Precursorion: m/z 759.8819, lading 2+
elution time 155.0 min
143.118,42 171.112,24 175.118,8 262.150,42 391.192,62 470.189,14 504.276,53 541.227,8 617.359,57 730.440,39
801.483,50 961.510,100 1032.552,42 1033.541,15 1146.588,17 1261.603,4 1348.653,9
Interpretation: GLSDNAC(cam)ALLIESR
Estimated probability: 0.99
Close rivals: nothing close
Theoretical neutral mass: 1517.7508 Da
Error: -1.0 ppm
Intensity explained: 97%
Bond coverage: 11 of 13
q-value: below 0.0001
Stretches of unproven order: G1-L2, S3-D4
Peak annotations:
143.118,a2
171.112,b2
175.118,y1
262.150,y2
391.192,y3
470.189,b5-NH3
504.276,y4
541.227,b6-NH3
617.359,y5
730.440,y6
801.483,y7
961.510,y8
1032.552,y9
1146.588,y10
1348.653,y12

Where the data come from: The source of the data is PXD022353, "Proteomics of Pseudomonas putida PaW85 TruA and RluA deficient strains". Sample species: Pseudomonas putida KT2440. Sample conditions: strain: PaW85 (KT2440 isogenic); material: whole cells; genotype: rluA deletion; medium: M9 glucose + casamino acids; time: mid-log phase. The protein sample was treated with trypsin for digestion. Spectra from LTQ Orbitrap XL.